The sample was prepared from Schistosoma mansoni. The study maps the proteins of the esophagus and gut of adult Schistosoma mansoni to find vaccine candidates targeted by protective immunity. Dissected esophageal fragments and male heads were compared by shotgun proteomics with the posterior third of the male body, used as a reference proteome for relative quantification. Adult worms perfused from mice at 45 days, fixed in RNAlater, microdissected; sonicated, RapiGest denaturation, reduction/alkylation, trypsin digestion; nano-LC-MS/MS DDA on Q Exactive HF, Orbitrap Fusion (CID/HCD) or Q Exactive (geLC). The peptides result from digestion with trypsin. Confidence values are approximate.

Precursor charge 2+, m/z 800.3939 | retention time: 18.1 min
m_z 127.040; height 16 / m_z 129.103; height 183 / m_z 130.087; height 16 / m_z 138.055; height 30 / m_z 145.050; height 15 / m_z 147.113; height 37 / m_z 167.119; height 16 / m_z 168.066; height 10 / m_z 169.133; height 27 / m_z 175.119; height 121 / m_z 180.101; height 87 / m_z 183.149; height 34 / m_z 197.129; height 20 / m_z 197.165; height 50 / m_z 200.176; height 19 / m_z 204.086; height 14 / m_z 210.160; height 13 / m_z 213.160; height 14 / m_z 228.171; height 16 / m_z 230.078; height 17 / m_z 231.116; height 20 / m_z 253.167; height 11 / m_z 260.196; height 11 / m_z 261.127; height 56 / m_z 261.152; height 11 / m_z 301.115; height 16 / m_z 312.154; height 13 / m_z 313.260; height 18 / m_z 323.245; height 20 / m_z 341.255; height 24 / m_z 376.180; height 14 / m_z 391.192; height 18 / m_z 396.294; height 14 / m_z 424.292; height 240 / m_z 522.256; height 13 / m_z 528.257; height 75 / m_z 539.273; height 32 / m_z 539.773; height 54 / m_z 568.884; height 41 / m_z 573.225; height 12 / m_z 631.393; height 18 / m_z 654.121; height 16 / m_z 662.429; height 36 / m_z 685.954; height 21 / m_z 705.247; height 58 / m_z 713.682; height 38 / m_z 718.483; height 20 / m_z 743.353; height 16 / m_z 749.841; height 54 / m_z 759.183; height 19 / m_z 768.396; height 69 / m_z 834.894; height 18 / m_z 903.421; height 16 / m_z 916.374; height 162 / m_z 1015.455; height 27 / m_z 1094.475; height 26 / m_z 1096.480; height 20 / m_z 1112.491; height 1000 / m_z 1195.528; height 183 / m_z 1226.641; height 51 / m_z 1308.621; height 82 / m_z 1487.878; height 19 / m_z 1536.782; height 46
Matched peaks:
| m/z | ion |
|---|---|
| 169.13 | PV-CO internal |
| 175.12 | y1 |
| 197.13 | PV internal |
| 200.18 | a2 |
| 210.16 | b2-H2O |
| 213.16 | VL internal |
| 228.17 | b2 |
| 261.13 | LM(+15.99) internal |
| 312.15 | PVD internal |
| 313.26 | a3 |
| 323.25 | b3-H2O |
| 341.26 | b3 |
| 391.19 | y3 |
| 424.29 | b4-CH4SO |
| 528.26 | y4 |
| 768.40 | parent-CH4SO^2+ |
| 916.37 | y8 |
| 1015.46 | y9 |
| 1094.48 | y10-H2O |
| 1112.49 | y10 |
| 1195.53 | y11-CH4SO |
| 1308.62 | y12-CH4SO |
Matches:
1. KVLM(+15.99)PVDGSEHSER, 0.99
Modifications: oxidation on M4; Calculated mass: 1598.7723 Da; Error: +0.6 ppm; Share of listed intensity explained: 64%; Cleavages seen: 8 of 13; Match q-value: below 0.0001; Protein match: Universal stress protein G, putative (G4LZI3); Protein positions: 30-43; Neutral mass: 1598.773 Da